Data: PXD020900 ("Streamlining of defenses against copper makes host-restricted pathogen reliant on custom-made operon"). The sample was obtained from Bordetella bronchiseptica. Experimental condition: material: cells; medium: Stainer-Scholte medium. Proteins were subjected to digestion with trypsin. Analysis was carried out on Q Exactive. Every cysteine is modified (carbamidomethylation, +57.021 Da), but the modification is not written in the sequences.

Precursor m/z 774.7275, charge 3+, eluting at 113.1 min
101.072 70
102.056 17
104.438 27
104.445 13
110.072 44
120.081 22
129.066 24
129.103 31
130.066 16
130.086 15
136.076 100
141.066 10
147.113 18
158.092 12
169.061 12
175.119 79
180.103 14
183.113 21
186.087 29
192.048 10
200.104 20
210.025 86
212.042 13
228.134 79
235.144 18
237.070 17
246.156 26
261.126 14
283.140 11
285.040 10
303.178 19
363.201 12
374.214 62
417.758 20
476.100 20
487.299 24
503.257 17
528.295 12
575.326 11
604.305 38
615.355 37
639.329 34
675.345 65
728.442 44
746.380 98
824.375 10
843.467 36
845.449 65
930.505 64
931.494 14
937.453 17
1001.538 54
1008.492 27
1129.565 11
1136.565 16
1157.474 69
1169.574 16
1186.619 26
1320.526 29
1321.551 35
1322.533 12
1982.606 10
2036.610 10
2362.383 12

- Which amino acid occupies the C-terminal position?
  The residue is arginine (R).

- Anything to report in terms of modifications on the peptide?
  Yes, record oxidation on M2.

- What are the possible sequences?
  IM[Oxidation]IHQPSGGAQGQASDIQIQAR
Match confidence: very strong, 99%

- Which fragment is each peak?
  y(1) = 175.119, y(2) = 246.156, y(4) = 487.299, y(5) = 615.355, y(6) = 728.442, y(7) = 843.467, y(8) = 930.505, y(9) = 1001.538, y(11) = 1186.619, b(2) = 261.126, b(3) = 374.214, b(5) = 639.329, b(9) = 937.453, b(10) = 1008.492, y(1)-NH3 = 158.092, b(5)-CH4SO = 575.326, GGA internal = 186.087, imm(Q) = 101.072, imm(H) = 110.072

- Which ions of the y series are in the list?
  y1, y2, y4, y5, y6, y7, y8, y9 and y11.

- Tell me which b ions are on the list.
  b2, b3, b5, b9 and b10.

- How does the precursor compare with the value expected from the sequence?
  The theoretical m/z is 774.7255, which gives an error of +2.6 ppm.